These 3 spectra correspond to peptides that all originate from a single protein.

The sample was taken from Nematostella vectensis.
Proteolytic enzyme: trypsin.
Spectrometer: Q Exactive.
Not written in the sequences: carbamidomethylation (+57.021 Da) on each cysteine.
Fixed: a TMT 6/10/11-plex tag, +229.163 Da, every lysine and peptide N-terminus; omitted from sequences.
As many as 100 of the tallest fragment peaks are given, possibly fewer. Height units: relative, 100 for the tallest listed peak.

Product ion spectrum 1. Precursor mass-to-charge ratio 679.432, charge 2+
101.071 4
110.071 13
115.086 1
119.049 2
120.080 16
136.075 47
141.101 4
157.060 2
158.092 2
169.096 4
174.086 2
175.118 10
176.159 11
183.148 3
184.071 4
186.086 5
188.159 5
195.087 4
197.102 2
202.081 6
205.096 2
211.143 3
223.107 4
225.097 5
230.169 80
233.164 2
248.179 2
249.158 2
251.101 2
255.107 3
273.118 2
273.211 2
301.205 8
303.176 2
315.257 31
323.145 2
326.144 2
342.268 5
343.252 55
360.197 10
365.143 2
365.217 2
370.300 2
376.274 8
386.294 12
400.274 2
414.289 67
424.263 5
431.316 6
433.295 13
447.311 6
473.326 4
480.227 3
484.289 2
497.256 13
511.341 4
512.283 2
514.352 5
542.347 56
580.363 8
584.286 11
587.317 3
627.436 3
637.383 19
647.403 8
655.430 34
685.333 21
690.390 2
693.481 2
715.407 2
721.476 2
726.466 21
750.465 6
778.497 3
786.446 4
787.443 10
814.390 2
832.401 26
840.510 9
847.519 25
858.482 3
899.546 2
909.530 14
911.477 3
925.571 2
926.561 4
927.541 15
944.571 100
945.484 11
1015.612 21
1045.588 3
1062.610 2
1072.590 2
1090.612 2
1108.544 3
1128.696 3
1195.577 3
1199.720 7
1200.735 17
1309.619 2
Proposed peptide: IAPPLGFGK (very strong)
Ion assignments: y1 (376.27); y2 (433.30); y3 (580.36); y4 (637.38); y5 (750.47); y6 (847.52); y6²⁺ (424.26); y7 (944.57); y8 (1015.61); b1 (343.25); b2 (414.29); b3 (511.34); b5 (721.48); b6 (778.50); b7 (925.57); y7-NH3 (927.54); a1 (315.26); a2 (386.29); a5 (693.48); int AP-CO (141.10); int AP (169.10); int PL-CO (183.15); int GF (205.10); int PL (211.14); int PPLG (365.22); int PPLGF (512.28); imm(F) (120.08); intact tag (230.17)

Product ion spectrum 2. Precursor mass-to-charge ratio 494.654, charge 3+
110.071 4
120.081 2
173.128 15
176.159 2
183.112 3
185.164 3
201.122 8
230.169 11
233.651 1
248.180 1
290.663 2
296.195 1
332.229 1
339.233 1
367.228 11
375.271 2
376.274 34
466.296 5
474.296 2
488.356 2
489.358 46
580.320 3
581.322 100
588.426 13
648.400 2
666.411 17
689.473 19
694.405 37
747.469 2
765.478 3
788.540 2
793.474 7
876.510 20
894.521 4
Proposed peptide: HVDIVTVLK (very strong)
Ion assignments: y1 (376.27); y2 (489.36); y3 (588.43); y4 (689.47); y5 (788.54); b1 (367.23); b2 (466.30); b2²⁺ (233.65); b3 (581.32); b4 (694.41); b5 (793.47); b6 (894.52); b6-H2O (876.51); a1 (339.23); a4 (666.41); a5 (765.48); int VT-CO (173.13); int VT-H2O (183.11); int VT (201.12); imm(H) (110.07); intact tag (230.17)

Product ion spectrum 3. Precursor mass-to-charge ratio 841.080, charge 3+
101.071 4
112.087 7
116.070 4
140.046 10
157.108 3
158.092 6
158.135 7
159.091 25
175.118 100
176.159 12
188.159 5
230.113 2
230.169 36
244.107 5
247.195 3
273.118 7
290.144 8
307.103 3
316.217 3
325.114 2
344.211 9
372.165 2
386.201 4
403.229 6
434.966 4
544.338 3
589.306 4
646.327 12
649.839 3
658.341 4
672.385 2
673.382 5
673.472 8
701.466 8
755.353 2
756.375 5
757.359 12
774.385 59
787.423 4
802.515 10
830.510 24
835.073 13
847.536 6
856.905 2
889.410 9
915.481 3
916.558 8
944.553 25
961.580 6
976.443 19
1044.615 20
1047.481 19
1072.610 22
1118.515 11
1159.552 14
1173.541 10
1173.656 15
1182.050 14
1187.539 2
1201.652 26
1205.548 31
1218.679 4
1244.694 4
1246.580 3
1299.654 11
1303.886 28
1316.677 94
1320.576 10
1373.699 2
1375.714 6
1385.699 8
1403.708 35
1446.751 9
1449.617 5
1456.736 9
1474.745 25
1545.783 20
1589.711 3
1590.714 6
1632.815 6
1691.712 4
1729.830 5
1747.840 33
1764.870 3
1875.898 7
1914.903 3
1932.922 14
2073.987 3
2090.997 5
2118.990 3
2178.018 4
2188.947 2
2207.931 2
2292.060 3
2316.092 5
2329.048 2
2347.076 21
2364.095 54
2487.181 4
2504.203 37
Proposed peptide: NKENQEDSAASDQGWIDR (very strong)
Ion assignments: y1 (175.12); y2 (290.14); y3 (403.23); y4 (589.31); y5 (646.33); y6 (774.39); y7 (889.41); y8 (976.44); y9 (1047.48); y10 (1118.52); y11 (1205.55); y12 (1320.58); y13 (1449.62); y15 (1691.71); y17 (2178.02); b1 (344.21); b2 (701.47); b3 (830.51); b4 (944.55); b5 (1072.61); b6 (1201.65); b7 (1316.68); b8 (1403.71); b9 (1474.75); b10 (1545.78); b11 (1632.82); b12 (1747.84); b13 (1875.90); b14 (1932.92); b15 (2118.99); y1-H2O (157.11); y1-NH3 (158.09); y2-NH3 (273.12); y3-NH3 (386.20); y6-H2O (756.38); y6-NH3 (757.36); y11-H2O (1187.54); b7-NH3 (1299.65); b7-H2O²⁺ (649.84); b8-H2O (1385.70); b9-H2O (1456.74); b12-H2O (1729.83); b14-H2O (1914.90); a1 (316.22); a2 (673.47); a3 (802.52); a4 (916.56); a5 (1044.62); a6 (1173.66); a8 (1375.71); a9 (1446.75); a15 (2091.00); precursor-H2O³⁺ (835.07); int SAA (230.11); int GW (244.11); int QGW (372.17); imm(Q) (101.07); imm(R-NH3) (112.09); imm(W) (159.09); intact tag (230.17)

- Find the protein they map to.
  Voltage-dependent L-type calcium channel subunit alpha (NEMVEDRAFT_v1g88037, A7RNU9).